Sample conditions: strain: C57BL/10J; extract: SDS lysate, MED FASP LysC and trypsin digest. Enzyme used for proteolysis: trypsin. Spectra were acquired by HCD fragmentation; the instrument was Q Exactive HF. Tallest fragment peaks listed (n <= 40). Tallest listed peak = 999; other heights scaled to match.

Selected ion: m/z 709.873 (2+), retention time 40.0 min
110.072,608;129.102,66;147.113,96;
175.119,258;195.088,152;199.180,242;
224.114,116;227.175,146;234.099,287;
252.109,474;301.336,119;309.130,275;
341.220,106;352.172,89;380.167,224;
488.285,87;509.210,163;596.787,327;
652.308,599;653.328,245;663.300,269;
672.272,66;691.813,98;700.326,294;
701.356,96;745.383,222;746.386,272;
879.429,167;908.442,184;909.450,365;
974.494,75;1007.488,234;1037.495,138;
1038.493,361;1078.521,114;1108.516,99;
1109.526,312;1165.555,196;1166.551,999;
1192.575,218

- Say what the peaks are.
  {"147.113": "y1 +K", "879.429": "y7", "1007.488": "y9 +GA", "1078.521": "y10 +A", "1192.575": "y11 +N", "596.787": "y11²⁺", "653.328": "y12²⁺ +L", "227.175": "b2 +IL", "341.220": "b3 +N", "129.102": "y1-H2O", "199.180": "a2", "701.356": "precursor-NH3²⁺"}

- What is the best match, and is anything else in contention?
  ILNAGAWSRSSEK [0.99]

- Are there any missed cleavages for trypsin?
  The count is 1, after R9.

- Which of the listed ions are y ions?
  y1, y7, y9, y10, y11 and y12.

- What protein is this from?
  Cullin-5 (Cul5, Q9D5V5), residues 530 to 542.

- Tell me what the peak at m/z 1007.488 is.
  m/z 1007.488 = y9; the last 9 residues (GAWSRSSEK), charge 1+.